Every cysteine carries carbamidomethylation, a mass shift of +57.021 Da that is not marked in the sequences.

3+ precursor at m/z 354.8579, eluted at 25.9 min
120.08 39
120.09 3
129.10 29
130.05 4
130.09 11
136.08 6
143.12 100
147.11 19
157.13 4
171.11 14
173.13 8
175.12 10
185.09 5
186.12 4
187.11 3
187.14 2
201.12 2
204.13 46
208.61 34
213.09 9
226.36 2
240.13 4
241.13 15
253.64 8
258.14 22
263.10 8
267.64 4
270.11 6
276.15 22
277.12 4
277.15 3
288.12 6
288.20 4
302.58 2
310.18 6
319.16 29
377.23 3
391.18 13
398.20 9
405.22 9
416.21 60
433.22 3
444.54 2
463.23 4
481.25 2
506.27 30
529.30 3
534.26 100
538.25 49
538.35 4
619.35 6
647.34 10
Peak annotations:
mz,ion
120.08,F immonium
129.10,y_1-H2O
130.09,y_1-NH3
147.11,y_1
185.09,int. PD-CO
186.12,y_2-H2O
187.11,y_2-NH3
204.13,y_2
208.61,y_4++
213.09,int. PD
241.13,b_2-NH3
267.64,b_4++
270.11,int. PDG
277.12,int. FE
319.16,y_3
377.23,a_3
398.20,y_4-H2O
405.22,b_3
416.21,y_4
433.22,int. RFE
481.25,y_8++
506.27,a_4
529.30,y_5
534.26,b_4
619.35,a_5
647.34,b_5
First choice: TRFELPDGK, probability 99%
Mods: none; Monoisotopic mass: 1061.5506 Da; Mass error: +1.2 ppm; Share of listed intensity explained: 61%; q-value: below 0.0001; Precursor neutral mass: 1061.552 Da

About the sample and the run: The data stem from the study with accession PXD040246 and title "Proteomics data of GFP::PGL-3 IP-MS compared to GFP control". Source species: Caenorhabditis elegans. The sample: material: embryos; treatment: heat stress (26 °C); extract: GFP-Trap immunoprecipitation. Digested with trypsin. Tandem mass spectra were obtained on Orbitrap Exploris 480 by means of HCD fragmentation.